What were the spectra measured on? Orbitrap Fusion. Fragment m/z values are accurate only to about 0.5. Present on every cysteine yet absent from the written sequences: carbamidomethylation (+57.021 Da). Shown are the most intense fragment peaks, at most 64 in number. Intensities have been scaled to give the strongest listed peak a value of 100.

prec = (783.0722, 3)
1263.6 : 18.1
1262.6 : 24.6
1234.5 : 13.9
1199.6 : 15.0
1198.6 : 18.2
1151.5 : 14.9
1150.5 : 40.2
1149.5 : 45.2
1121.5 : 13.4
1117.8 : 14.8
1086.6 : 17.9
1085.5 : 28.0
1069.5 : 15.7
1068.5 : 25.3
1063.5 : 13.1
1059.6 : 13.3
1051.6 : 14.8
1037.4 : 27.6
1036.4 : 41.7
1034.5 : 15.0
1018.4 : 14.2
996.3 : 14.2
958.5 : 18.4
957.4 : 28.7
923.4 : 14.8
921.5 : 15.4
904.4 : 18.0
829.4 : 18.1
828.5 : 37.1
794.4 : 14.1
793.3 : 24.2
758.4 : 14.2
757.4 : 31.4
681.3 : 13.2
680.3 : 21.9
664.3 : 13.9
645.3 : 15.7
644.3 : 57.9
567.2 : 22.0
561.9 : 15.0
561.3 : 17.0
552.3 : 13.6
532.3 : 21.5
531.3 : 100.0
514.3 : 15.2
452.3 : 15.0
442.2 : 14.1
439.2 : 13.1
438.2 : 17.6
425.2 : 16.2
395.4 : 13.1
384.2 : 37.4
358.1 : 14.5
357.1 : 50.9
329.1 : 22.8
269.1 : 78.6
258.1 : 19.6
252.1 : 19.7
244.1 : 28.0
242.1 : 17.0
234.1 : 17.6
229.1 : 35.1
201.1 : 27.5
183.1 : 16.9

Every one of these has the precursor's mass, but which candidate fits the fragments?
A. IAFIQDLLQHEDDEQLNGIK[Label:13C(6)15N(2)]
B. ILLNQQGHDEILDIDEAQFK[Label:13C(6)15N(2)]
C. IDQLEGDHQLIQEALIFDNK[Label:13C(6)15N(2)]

C

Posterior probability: 99%
Annotation: 201.1 = a2; 229.1 = b2; 252.1 = y2-17; 269.1 = y2; 329.1 = a3; 357.1 = b3; 358.1 = b3 13C; 384.2 = y3; 442.2 = a4; 514.3 = y4-17; 531.3 = y4; 532.3 = y4 13C; 644.3 = y5; 645.3 = y5 13C; 757.4 = y6; 758.4 = y6 13C; 828.5 = y7; 829.4 = y7 13C; 957.4 = y8; 958.5 = y8 13C; 996.3 = y17^2+; 1018.4 = b9-18; 1036.4 = b9; 1037.4 = b9 13C; 1068.5 = y9-17; 1069.5 = y9-17 13C; 1085.5 = y9; 1086.6 = y9 13C; 1117.8 = y19^2+; 1149.5 = b10; 1150.5 = b10 13C; 1198.6 = y10; 1199.6 = y10 13C; 1262.6 = b11; 1263.6 = b11 13C